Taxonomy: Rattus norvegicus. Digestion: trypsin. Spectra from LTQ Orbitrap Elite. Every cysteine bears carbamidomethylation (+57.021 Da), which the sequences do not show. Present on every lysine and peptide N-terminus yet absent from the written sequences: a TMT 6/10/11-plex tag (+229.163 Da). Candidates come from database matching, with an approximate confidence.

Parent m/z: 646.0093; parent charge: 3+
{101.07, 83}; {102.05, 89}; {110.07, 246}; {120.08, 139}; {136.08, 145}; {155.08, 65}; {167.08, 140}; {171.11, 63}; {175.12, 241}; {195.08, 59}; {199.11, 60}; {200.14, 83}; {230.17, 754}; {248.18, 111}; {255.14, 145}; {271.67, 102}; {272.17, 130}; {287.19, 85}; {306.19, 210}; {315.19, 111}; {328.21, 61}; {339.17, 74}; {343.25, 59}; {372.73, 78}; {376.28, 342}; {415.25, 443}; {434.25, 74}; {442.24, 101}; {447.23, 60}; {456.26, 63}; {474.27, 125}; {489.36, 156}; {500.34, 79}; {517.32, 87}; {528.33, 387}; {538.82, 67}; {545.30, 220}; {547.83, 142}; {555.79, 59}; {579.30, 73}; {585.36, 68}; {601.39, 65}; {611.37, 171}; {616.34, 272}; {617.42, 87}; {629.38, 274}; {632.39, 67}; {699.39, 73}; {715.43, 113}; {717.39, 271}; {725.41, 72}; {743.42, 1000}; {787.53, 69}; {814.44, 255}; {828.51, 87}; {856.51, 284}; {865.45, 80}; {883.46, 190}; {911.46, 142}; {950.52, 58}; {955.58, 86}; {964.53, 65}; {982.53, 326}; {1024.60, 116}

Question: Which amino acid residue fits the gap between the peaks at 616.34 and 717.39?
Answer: Delta = 101.05; match: threonine (T) (residue mass 101.05).

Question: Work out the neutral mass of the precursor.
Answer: 1935.006 Da, the result of (m/z minus 1.00728) times 3.

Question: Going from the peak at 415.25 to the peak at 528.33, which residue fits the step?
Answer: The match is leucine or isoleucine (L/I): gap 113.08, residue mass 113.08.

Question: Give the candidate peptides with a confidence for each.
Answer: GQLTNIVS[+79.9663]PTAATTPR
Confidence: secure

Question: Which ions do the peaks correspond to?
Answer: 175.12 y1; 272.17 y2; 474.27 y4; 545.30 y5; 616.34 y6; 717.39 y7; 814.44 y8; 287.19 b1; 415.25 b2; 528.33 b3; 629.38 b4; 743.42 b5; 856.51 b6; 955.58 b7; 255.14 y2-NH3; 456.26 y4-H2O; 883.46 y9-H3PO4; 442.24 y9-H3PO4++; 982.53 y10-H3PO4; 611.37 b4-H2O; 725.41 b5-H2O; 1024.60 b8-H3PO4; 500.34 a3; 715.43 a5; 828.51 a6; 171.11 int PT-CO; 199.11 int PT; 101.07 imm(Q); 230.17 whole tag

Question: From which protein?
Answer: Neuron navigator 1 (Nav1, D4A5I4), residues 1268 to 1283; the same sequence is also encoded elsewhere (other genes: 1).

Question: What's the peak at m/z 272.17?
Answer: The peak at m/z 272.17 belongs to y2, i.e. the last 2 residues (PR), charge 1+.

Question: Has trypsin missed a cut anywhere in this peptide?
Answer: Missed sites: 0.